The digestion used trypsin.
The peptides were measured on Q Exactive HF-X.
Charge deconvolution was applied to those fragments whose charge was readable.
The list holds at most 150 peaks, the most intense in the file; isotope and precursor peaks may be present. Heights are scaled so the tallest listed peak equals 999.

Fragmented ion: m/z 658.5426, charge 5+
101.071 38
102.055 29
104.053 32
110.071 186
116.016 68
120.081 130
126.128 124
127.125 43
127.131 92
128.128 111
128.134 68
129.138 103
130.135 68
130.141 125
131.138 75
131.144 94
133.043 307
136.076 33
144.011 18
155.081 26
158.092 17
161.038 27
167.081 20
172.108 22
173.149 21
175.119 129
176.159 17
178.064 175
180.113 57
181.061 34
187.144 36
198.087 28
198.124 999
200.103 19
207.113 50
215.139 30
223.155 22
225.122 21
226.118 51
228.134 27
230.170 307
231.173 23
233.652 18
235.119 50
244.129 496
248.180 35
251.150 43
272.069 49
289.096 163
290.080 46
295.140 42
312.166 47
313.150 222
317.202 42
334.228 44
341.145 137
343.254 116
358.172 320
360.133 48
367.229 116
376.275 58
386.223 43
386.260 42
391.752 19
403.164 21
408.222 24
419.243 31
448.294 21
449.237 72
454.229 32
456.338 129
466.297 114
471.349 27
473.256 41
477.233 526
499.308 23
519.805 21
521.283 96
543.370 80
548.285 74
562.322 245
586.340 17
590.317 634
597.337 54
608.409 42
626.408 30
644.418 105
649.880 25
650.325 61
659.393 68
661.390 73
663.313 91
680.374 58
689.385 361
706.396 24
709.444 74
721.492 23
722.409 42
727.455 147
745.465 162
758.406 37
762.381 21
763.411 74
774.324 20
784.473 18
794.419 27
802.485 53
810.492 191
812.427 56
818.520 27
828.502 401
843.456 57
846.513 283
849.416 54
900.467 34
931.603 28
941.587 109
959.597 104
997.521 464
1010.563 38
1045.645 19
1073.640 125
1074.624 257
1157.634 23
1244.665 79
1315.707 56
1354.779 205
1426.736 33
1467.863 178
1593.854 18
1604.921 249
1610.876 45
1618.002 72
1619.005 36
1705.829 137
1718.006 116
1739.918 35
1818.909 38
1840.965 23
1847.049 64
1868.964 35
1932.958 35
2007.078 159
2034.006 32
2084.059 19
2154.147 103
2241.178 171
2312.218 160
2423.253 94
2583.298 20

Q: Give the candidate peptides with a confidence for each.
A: (+229.16)-SC(+57.02)LVC(+57.02)QASFC(+57.02)ELHLK(+229.16)PHLEGAAFR (confidence 99%)

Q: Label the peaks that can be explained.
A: 175.119 (y1), 521.283 (y5), 650.325 (y6), 763.411 (y7), 900.467 (y8), 997.521 (y9), 1354.779 (y10), 1467.863 (y11), 1604.921 (y12), 1718.006 (y13), 1847.049 (y14), 2007.078 (y15), 2154.147 (y16), 2241.178 (y17), 2312.218 (y18), 317.202 (b1), 477.233 (b2), 590.317 (b3), 689.385 (b4), 849.416 (b5), 158.092 (y1-NH3), 2423.253 (y19-NH3), 2583.298 (y20-NH3), 449.237 (a2), 562.322 (a3), 661.390 (a4), 200.103 (internal-GAA), 360.133 (internal-C(+57.02)QA), 403.164 (internal-C(+57.02)EL), 608.409 (internal-HLK(+229.16)), 721.492 (internal-LHLK(+229.16)), 101.071 (imm Q), 102.055 (imm E), 110.071 (imm H), 120.081 (imm F), 133.043 (imm C(cam)), 230.170 (tag ion), 126.128 (tag reporter), 127.125 (tag reporter), 127.131 (tag reporter), 128.128 (tag reporter), 128.134 (tag reporter), 129.138 (tag reporter), 130.135 (tag reporter), 130.141 (tag reporter), 131.138 (tag reporter), 131.144 (tag reporter), 231.173 (tag ion 13C)

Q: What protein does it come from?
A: Tripartite motif-containing protein 29 (TRIM29, Q14134), residues 186 to 209.

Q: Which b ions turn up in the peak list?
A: b1, b2, b3, b4 and b5.

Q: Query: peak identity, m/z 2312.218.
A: m/z 2312.218, ion y18, the last 18 residues (ASFCELHLKPHLEGAAFR), charge 1+.